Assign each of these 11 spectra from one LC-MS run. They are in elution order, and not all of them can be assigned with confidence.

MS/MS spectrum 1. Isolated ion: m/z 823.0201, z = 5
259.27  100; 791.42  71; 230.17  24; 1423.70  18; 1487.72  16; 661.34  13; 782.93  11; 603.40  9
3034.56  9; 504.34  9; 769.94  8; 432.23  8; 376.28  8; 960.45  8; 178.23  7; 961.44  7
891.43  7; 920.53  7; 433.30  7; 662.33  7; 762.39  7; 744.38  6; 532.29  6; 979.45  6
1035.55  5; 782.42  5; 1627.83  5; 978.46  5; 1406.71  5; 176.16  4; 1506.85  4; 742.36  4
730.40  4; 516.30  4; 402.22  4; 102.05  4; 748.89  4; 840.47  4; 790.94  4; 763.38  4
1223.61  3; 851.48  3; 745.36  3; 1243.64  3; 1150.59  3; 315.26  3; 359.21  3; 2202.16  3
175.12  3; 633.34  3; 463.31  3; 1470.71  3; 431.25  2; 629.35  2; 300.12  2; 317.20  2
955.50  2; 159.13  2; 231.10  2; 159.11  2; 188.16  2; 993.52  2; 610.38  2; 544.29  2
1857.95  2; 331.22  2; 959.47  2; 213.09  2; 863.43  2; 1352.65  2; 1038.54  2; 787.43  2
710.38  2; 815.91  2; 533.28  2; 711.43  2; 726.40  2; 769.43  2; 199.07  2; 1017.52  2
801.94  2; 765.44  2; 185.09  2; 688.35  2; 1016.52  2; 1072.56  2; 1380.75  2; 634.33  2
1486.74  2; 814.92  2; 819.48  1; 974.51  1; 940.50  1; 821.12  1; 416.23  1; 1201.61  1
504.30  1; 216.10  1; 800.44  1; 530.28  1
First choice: [TMT6plex]-SNTETESVNTETQTHN[Deamidated]K[TMT6plex]ENK[TMT6plex]N[Deamidated]DTTDVAGK[TMT6plex] [25%]; or [TMT6plex]-SNTETESVN[Deamidated]TETQTHNK[TMT6plex]ENK[TMT6plex]N[Deamidated]DTTDVAGK[TMT6plex] [25%]; or [TMT6plex]-SNTETESVNTETQTHNK[TMT6plex]EN[Deamidated]K[TMT6plex]N[Deamidated]DTTDVAGK[TMT6plex] [20%]; or [TMT6plex]-SNTETESVNTETQTHN[Deamidated]K[TMT6plex]EN[Deamidated]K[TMT6plex]NDTTDVAGK[TMT6plex] [5%]
Too few site-determining ions to place the modification firmly.
Peak labels for the first candidate:
- 102.05: immonium E
- 230.17: whole tag
- 317.20: b_1
- 376.28: y_1
- 431.25: b_2
- 433.30: y_2
- 504.30: a_3
- 504.34: y_3
- 532.29: b_3
- 603.40: y_4
- 633.34: a_4
- 661.34: b_4
- 744.38: b_5-H2O
- 745.36: b_5-NH3
- 762.39: b_5
- 787.43: y_15^3+
- 819.48: y_6
- 821.12: y_16^3+
- 863.43: a_6
- 891.43: b_6
- 920.53: y_7
- 940.50: y_19^3+
- 960.45: b_7-H2O
- 961.44: b_7-NH3
- 978.46: b_7
- 1035.55: y_8
- 1150.59: y_9
- 3034.56: y_21

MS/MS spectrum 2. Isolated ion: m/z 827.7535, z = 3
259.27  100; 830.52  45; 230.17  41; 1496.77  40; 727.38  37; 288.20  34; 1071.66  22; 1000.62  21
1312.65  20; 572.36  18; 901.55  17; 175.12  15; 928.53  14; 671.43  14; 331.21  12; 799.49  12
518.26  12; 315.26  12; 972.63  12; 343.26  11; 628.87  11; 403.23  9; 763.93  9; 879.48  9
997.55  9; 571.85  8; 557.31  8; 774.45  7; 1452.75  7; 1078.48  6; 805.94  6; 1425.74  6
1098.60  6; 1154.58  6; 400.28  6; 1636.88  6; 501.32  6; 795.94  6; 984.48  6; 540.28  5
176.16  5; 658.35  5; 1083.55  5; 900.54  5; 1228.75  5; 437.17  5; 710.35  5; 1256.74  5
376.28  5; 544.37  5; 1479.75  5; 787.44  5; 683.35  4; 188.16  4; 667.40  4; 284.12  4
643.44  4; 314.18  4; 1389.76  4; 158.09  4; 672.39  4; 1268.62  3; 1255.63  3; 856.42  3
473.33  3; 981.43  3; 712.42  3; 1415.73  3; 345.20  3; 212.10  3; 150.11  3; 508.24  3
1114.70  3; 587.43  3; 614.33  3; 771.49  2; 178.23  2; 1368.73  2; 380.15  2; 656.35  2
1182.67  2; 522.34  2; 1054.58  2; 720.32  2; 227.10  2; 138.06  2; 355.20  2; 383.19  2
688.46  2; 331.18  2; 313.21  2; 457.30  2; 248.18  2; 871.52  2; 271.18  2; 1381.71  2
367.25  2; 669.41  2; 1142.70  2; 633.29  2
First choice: [TMT6plex]-K[TMT6plex]QDAVAANM[Oxidation]PGGFSN[Deamidated]N[Deamidated]DIR [99%]
Modified residues: a TMT 6/10/11-plex tag on the N-terminus, a TMT 6/10/11-plex tag on K1, oxidation on M9, deamidation on N15 and deamidation on N16
Molecular formula: C99[13C]8H171N27[15N]2O36S
Theoretical neutral mass: 2480.2371 Da
Precursor mass error: +0.6 ppm
Residues whose order the peaks leave open: Q2-D3, G11-F13
Peak labels:
- 158.09: y_1-NH3
- 175.12: y_1
- 212.10: int(PGG)
- 230.17: whole tag
- 271.18: y_2-NH3
- 288.20: y_2
- 403.23: y_3
- 518.26: y_4
- 571.85: b_7^2+
- 587.43: b_1
- 628.87: b_8^2+
- 633.29: y_5
- 720.32: y_6
- 830.52: b_3
- 901.55: b_4
- 972.63: a_5
- 981.43: y_9
- 1000.62: b_5
- 1071.66: b_6
- 1078.48: y_10
- 1114.70: a_7
- 1142.70: b_7
- 1228.75: a_8
- 1256.74: b_8

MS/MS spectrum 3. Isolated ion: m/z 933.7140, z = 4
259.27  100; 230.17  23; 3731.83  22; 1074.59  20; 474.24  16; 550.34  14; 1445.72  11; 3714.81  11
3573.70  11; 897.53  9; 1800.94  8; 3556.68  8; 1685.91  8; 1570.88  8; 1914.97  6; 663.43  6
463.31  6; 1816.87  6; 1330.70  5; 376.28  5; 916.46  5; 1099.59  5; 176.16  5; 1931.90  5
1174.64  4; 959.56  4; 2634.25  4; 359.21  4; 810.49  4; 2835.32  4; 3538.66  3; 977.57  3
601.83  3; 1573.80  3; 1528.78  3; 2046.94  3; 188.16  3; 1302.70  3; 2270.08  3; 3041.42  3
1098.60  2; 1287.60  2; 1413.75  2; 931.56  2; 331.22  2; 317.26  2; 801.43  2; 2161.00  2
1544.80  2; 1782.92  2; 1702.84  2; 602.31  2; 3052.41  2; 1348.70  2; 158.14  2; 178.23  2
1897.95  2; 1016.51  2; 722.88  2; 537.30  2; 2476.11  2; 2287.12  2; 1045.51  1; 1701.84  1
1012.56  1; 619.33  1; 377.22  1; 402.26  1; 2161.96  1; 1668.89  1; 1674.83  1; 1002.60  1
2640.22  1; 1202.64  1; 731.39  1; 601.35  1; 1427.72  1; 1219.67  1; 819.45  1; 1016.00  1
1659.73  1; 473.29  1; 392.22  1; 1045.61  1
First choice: [TMT6plex]-EDQK[TMT6plex]NEQNQEDN[Deamidated]N[Deamidated]DK[TMT6plex]DSNSFISSK[TMT6plex] [75%]; or [TMT6plex]-EDQK[TMT6plex]NEQN[Deamidated]QEDNN[Deamidated]DK[TMT6plex]DSNSFISSK[TMT6plex] [15%]
Too few site-determining ions to place the modification firmly.
Peak labels for the first candidate:
- 230.17: whole tag
- 331.22: a_1
- 359.21: b_1
- 376.28: y_1
- 463.31: y_2
- 474.24: b_2
- 537.30: b_5^2+
- 550.34: y_3
- 601.35: int(DQK[TMT6plex])
- 601.83: b_6^2+
- 663.43: y_4
- 722.88: b_8^2+
- 810.49: y_5
- 897.53: y_6
- 931.56: a_4
- 959.56: b_4
- 1016.00: y_14^2+
- 1016.51: y_14^2+ isotope
- 1098.60: y_8
- 1202.64: b_6
- 1302.70: a_7
- 1330.70: b_7
- 1427.72: b_8-NH3
- 1570.88: y_10
- 1668.89: y_11-NH3
- 1685.91: y_11
- 1701.84: b_10
- 1702.84: b_10 isotope
- 1782.92: y_12-H2O
- 1800.94: y_12
- 1816.87: b_11
- 1897.95: y_13-H2O
- 1931.90: b_12
- 2046.94: b_13
- 2161.96: b_14
- 2270.08: y_16-H2O
- 2634.25: b_16
- 2835.32: b_18
- 3052.41: b_20-NH3
- 3731.83: precursor

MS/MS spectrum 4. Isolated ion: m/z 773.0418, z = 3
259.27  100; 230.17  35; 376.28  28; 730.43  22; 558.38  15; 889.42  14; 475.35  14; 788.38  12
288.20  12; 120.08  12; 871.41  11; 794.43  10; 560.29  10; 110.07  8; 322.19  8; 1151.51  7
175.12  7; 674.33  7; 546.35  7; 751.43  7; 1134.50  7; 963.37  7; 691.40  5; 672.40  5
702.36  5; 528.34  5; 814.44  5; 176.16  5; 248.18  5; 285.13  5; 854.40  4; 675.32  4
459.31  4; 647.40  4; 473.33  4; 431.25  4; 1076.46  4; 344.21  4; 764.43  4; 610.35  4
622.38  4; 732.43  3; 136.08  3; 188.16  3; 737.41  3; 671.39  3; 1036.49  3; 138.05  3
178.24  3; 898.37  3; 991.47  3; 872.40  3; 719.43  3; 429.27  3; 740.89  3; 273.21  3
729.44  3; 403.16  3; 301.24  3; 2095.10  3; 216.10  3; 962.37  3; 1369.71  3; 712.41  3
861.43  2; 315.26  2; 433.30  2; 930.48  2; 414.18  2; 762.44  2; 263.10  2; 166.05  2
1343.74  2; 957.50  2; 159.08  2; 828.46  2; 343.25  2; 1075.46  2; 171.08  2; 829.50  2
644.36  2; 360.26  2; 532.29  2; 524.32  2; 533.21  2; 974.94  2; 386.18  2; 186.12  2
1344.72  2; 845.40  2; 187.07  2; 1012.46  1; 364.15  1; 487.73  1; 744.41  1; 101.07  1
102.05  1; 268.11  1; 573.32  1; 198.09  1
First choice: [TMT6plex]-NSENNTFDASNVGN[Deamidated]M[Oxidation]VK[TMT6plex] at M+1 [55%]; or [TMT6plex]-NSENNTFDASN[Deamidated]VGN[Deamidated]M[Oxidation]VK[TMT6plex] [30%]
The 1 Da shift has two readings: isotope or deamidation.
Peak labels for the first candidate:
- 102.05: immonium E
- 120.08: immonium F
- 230.17: whole tag
- 344.21: b_1
- 364.15: int(TFD)
- 376.28: y_1
- 431.25: b_2
- 475.35: y_2
- 532.29: a_3
- 558.38: y_3-CH4SO
- 560.29: b_3
- 622.38: y_3
- 674.33: b_4
- 730.43: y_5-CH4SO
- 737.41: y_4
- 788.38: b_5
- 794.43: y_5
- 829.50: y_6-CH4SO
- 861.43: a_6
- 871.41: b_6-H2O
- 872.40: b_6-NH3
- 889.42: b_6
- 1036.49: b_7
- 1134.50: b_8-NH3
- 1151.51: b_8

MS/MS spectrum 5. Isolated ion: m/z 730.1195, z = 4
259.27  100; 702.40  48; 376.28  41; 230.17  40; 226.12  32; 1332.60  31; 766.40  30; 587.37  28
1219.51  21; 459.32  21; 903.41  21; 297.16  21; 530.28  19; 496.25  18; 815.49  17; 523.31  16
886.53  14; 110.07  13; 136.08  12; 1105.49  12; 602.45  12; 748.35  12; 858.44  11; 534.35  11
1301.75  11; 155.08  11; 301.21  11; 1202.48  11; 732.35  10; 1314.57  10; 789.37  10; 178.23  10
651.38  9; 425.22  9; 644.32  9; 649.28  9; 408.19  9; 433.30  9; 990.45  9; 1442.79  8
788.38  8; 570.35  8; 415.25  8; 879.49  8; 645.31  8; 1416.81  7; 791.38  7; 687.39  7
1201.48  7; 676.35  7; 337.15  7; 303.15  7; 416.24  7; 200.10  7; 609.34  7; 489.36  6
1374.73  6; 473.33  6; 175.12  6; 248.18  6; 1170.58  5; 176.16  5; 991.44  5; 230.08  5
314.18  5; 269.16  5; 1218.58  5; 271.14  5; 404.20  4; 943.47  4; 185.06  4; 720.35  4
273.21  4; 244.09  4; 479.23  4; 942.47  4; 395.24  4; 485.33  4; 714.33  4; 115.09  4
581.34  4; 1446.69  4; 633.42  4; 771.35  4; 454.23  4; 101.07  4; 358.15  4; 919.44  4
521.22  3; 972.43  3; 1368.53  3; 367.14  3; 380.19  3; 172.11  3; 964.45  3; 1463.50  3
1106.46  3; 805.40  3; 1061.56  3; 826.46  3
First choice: [TMT6plex]-ANN[Deamidated]N[Deamidated]SGNSNNLLVPGAAQAIDQM[Oxidation]K[TMT6plex] [50%]; or [TMT6plex]-AN[Deamidated]NN[Deamidated]SGNSNNLLVPGAAQAIDQM[Oxidation]K[TMT6plex] [45%]
Too few site-determining ions to place the modification firmly.
Peak labels for the first candidate:
- 101.07: immonium Q
- 200.10: int(GAA)
- 226.12: int(PGA)
- 230.17: whole tag
- 271.14: int(AAQ)
- 273.21: a_1
- 297.16: int(PGAA)
- 301.21: b_1
- 376.28: y_1
- 415.25: b_2
- 425.22: int(PGAAQ)
- 459.32: y_2-CH4SO
- 496.25: int(PGAAQA)
- 523.31: y_2
- 530.28: b_3
- 587.37: y_3-CH4SO
- 645.31: b_4
- 651.38: y_3
- 702.40: y_4-CH4SO
- 714.33: b_5-H2O
- 732.35: b_5
- 766.40: y_4
- 771.35: b_6-H2O
- 789.37: b_6
- 815.49: y_5-CH4SO
- 879.49: y_5
- 886.53: y_6-CH4SO
- 903.41: b_7
- 972.43: b_8-H2O
- 990.45: b_8
- 1061.56: y_7-NH3
- 1201.48: b_10-NH3
- 1314.57: b_11-NH3
- 1374.73: y_11

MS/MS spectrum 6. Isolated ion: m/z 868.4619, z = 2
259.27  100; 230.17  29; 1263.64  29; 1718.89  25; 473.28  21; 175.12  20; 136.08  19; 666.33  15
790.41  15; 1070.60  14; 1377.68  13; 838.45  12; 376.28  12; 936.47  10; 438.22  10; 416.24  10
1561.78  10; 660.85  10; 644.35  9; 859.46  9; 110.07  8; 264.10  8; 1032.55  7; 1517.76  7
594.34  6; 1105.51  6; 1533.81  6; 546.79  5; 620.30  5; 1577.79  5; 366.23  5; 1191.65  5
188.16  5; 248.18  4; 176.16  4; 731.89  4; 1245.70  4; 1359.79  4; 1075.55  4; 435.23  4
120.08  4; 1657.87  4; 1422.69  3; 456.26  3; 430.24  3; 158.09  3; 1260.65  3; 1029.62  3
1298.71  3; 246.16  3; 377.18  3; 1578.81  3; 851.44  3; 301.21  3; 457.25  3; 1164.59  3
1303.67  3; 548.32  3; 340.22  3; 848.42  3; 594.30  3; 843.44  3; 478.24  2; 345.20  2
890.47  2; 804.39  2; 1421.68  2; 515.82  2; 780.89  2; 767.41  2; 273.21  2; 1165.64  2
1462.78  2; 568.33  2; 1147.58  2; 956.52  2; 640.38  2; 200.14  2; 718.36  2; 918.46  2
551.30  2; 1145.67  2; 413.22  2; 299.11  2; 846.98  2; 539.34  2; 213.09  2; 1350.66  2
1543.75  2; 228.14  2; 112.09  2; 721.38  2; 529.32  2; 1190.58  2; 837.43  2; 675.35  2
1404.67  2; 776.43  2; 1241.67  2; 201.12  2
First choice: no confident match

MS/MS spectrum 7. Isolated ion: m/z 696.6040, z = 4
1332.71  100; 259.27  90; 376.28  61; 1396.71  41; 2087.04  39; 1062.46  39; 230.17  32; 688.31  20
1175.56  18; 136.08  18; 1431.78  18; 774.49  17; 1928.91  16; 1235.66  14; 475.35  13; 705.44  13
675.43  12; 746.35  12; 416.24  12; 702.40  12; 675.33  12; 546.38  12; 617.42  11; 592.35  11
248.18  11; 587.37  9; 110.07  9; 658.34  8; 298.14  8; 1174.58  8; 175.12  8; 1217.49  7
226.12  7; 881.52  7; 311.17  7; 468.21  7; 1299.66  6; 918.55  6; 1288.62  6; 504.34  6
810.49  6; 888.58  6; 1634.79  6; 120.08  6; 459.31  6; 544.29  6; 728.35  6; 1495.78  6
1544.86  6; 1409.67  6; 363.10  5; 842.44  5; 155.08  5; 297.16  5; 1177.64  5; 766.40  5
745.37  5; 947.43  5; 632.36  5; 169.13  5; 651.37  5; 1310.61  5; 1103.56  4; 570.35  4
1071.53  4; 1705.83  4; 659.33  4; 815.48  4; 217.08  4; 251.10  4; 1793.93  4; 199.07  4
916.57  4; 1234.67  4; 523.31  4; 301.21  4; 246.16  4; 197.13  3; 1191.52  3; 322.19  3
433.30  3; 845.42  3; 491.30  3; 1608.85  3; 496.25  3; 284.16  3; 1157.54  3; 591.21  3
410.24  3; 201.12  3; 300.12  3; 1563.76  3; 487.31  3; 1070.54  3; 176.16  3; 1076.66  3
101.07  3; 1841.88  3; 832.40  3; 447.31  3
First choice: [TMT6plex]-ANQNSSNDLLVPGAAQAIDQM[Oxidation]K[TMT6plex] with an aluminium ion in place of three protons (+23.958 Da) (unlocalised) [40%]
Peak labels:
- 101.07: immonium Q
- 230.17: whole tag
- 301.21: b_1
- 376.28: y_1
- 459.31: y_2-CH4SO
- 523.31: y_2
- 587.37: y_3-CH4SO
- 651.37: y_3
- 702.40: y_4-CH4SO
- 766.40: y_4
- 815.48: y_5-CH4SO
- 1310.61: b_10
- 1409.67: b_11
- 1563.76: b_13
- 1634.79: b_14
- 1705.83: b_15

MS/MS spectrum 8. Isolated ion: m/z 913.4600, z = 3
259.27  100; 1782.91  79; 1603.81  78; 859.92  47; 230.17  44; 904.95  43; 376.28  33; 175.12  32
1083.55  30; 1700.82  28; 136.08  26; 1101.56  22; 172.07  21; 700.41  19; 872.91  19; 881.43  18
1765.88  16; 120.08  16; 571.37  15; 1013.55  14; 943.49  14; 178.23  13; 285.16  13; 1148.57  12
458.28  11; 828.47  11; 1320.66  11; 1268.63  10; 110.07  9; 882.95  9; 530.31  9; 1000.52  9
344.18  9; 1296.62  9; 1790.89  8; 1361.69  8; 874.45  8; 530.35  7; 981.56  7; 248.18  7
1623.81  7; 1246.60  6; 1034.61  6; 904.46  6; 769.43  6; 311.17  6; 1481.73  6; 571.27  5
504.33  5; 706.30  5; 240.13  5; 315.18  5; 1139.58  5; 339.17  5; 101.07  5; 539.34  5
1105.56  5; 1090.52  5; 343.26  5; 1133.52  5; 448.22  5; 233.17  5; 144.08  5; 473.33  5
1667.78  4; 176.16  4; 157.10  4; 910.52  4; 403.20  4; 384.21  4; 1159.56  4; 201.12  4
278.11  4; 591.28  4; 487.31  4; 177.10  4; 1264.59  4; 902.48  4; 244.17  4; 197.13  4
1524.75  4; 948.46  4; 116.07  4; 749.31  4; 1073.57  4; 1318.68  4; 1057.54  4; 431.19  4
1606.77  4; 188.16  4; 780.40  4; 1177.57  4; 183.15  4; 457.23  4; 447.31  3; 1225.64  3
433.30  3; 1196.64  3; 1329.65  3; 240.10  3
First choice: [TMT6plex]-IDIEQDGTIFISSTDESGN[Ammonia-loss]QK[TMT6plex] [70%]
Peak labels:
- 101.07: immonium Q
- 120.08: immonium F
- 230.17: whole tag
- 343.26: b_1
- 376.28: y_1
- 458.28: b_2
- 487.31: y_2-NH3
- 504.33: y_2
- 571.37: b_3
- 700.41: b_4
- 828.47: b_5
- 874.45: y_6
- 943.49: b_6
- 1000.52: b_7
- 1073.57: a_8
- 1083.55: b_8-H2O
- 1090.52: y_8
- 1101.56: b_8
- 1196.64: b_9-H2O
- 1264.59: y_10
- 1524.75: y_12

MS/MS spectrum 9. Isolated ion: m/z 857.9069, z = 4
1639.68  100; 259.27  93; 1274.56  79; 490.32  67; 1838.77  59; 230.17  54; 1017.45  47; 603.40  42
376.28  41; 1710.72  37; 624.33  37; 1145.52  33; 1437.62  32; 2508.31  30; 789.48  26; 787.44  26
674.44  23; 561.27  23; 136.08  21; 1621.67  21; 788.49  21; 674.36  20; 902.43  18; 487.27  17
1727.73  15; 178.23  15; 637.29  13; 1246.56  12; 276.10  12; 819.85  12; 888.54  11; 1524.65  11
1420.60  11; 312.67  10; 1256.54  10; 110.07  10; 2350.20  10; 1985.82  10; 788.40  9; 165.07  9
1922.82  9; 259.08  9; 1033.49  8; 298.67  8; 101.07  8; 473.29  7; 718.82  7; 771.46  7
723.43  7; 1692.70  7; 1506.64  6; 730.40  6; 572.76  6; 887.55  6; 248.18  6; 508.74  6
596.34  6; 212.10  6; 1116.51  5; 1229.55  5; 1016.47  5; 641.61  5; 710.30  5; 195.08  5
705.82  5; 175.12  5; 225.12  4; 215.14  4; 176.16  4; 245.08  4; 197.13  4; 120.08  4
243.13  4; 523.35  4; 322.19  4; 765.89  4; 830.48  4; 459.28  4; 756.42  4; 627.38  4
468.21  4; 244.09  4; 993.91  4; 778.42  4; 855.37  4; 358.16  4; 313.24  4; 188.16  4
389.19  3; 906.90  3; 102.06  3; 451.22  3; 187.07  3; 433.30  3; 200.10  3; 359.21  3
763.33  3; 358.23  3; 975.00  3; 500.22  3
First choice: [TMT6plex]-QEHYN[Deamidated]DQEYSDAQM[Oxidation]QLEDAVNALNK[TMT6plex] [35%]; or [TMT6plex]-QEHYNDQEYSDAQM[Oxidation]QLEDAVNALNK[TMT6plex] at M+1 [20%]; or [TMT6plex]-QEHYNDQEYSDAQ[Deamidated]M[Oxidation]QLEDAVNALNK[TMT6plex] [20%]; or [TMT6plex]-QEHYNDQ[Deamidated]EYSDAQM[Oxidation]QLEDAVNALNK[TMT6plex] [10%]
Peak labels for the first candidate:
- 101.07: immonium Q
- 102.06: immonium E
- 110.07: immonium H
- 136.08: immonium Y
- 187.07: int(DA)
- 200.10: int(AQ)
- 215.14: int(LE-CO)
- 225.12: int(LE-H2O)
- 230.17: whole tag
- 243.13: int(LE)
- 244.09: int(DQ)
- 245.08: int(ED)
- 276.10: int(QM[Oxidation])
- 312.67: b_3^2+
- 358.16: int(LED)
- 358.23: b_1
- 376.28: y_1
- 389.19: int(M[Oxidation]QL)
- 459.28: a_2
- 473.29: y_2-NH3
- 487.27: b_2
- 490.32: y_2
- 500.22: b_6-H2O^2+
- 596.34: a_3
- 603.40: y_3
- 624.33: b_3
- 674.44: y_4
- 710.30: b_9-H2O^2+
- 771.46: y_5-NH3
- 788.49: y_5
- 887.55: y_6
- 902.43: b_5
- 1017.45: b_6
- 1246.56: a_8
- 1256.54: b_8-H2O
- 1274.56: b_8
- 1437.62: b_9
- 1506.64: b_10-H2O
- 1524.65: b_10
- 1621.67: b_11-H2O
- 1639.68: b_11
- 1692.70: b_12-H2O
- 1710.72: b_12
- 1838.77: b_13
- 1985.82: b_14

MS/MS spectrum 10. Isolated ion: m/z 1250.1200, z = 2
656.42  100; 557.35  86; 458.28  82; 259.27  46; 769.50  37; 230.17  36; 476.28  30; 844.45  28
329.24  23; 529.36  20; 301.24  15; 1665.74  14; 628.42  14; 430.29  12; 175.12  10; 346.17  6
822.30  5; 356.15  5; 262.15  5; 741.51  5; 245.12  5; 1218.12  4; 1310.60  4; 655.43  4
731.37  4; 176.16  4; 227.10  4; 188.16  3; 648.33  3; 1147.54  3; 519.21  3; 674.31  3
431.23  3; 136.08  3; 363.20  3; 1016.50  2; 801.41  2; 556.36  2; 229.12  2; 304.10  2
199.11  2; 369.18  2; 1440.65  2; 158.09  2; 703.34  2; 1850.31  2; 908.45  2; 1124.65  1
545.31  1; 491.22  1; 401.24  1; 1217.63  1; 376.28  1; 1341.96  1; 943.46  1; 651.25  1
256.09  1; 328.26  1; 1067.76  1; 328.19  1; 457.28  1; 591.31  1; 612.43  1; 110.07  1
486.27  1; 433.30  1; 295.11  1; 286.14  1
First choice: [TMT6plex]-VEVVIPEEYMGDIM[Oxidation]GDITSR at M+1 [90%]; or [TMT6plex]-VEVVIPEEYM[Oxidation]GDIMGDITSR at M+1 [5%]
Too few site-determining ions to place the modification firmly.
Modified residues: a TMT 6/10/11-plex tag on the N-terminus and oxidation on M14
Molecular formula: C105[13C]4H177N24[15N]O37S2
Theoretical neutral mass: 2497.2283 Da
Residues whose order the peaks leave open: P6-E8, Y9-D12, I13-M14
Peak labels for the first candidate:
- 136.08: immonium Y
- 158.09: y_1-NH3
- 175.12: y_1
- 199.11: int(PE-CO)
- 227.10: int(PE)
- 229.12: int(EV)
- 230.17: whole tag
- 245.12: y_2-NH3
- 262.15: y_2
- 286.14: int(GDI)
- 295.11: int(YM)
- 301.24: a_1
- 304.10: int(MGD)
- 328.19: int(EVV)
- 329.24: b_1
- 346.17: y_3-NH3
- 356.15: int(PEE)
- 363.20: y_3
- 430.29: a_2
- 458.28: b_2
- 476.28: y_4
- 519.21: int(PEEY)
- 529.36: a_3
- 557.35: b_3
- 591.31: y_5
- 628.42: a_4
- 648.33: y_6
- 656.42: b_4
- 731.37: y_7-CH4SO
- 741.51: a_5
- 769.50: b_5
- 844.45: y_8-CH4SO
- 908.45: y_8
- 1016.50: y_10-CH4SO
- 1124.65: b_8
- 1147.54: y_11-CH4SO
- 1217.63: precursor-CH4SO^2+
- 1218.12: precursor-CH4SO^2+ isotope
- 1310.60: y_12-CH4SO
- 1665.74: y_15-CH4SO

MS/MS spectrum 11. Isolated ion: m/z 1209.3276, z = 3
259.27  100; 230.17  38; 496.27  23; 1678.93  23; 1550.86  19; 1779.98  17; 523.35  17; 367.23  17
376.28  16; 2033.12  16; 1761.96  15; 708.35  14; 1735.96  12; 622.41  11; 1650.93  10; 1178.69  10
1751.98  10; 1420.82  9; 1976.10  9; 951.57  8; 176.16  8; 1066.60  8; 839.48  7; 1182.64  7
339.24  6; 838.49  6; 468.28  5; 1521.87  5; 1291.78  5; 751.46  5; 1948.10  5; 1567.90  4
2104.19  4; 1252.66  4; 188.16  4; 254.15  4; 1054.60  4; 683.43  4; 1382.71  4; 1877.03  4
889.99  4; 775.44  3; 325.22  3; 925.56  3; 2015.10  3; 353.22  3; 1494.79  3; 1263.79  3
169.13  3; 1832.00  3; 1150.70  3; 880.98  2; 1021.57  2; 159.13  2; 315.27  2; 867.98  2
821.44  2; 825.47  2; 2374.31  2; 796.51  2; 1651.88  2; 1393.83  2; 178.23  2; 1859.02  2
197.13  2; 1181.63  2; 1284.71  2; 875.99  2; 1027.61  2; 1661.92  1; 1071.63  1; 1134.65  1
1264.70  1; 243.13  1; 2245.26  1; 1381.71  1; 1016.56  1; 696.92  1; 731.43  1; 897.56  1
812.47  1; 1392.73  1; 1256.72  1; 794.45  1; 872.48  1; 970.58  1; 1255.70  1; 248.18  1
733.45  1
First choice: [TMT6plex]-HEPDLK[TMT6plex]IEEQTPVGVLEADDLSEVFK[TMT6plex] at M+1 [90%]
Modified residues: a TMT 6/10/11-plex tag on the N-terminus, a TMT 6/10/11-plex tag on K6 and a TMT 6/10/11-plex tag on K26
Molecular formula: C154[13C]12H265N34[15N]3O52
Theoretical neutral mass: 3623.9543 Da
Residues whose order the peaks leave open: P3-D4, Q10-T11, P12-G14
Peak labels:
- 230.17: whole tag
- 254.15: int(PVG)
- 339.24: a_1
- 353.22: int(PVGV)
- 367.23: b_1
- 376.28: y_1
- 468.28: a_2
- 496.27: b_2
- 523.35: y_2
- 622.41: y_3
- 683.43: int(PDLK[TMT6plex])
- 708.35: b_4
- 733.45: y_4-H2O
- 751.46: y_4
- 775.44: b_9^2+
- 796.51: int(PDLK[TMT6plex]I)
- 821.44: b_5
- 838.49: y_5
- 880.98: b_11-H2O^2+
- 889.99: b_11^2+
- 925.56: int(PDLK[TMT6plex]IE)
- 951.57: y_6
- 1016.56: b_14^2+
- 1066.60: y_7
- 1150.70: a_6
- 1178.69: b_6
- 1181.63: y_8
- 1182.64: y_8 isotope
- 1252.66: y_9
- 1263.79: a_7
- 1291.78: b_7
- 1381.71: y_10
- 1382.71: y_10 isotope
- 1420.82: b_8
- 1494.79: y_11
- 2015.10: b_14-NH3

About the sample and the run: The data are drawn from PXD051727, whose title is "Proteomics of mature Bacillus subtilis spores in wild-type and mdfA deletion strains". The sample originates from Bacillus subtilis PY79. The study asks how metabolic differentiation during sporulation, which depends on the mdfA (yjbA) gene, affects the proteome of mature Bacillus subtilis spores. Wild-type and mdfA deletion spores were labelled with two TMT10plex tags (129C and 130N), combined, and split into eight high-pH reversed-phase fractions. The proteins had been digested by trypsin. What were the spectra measured on? Orbitrap Fusion.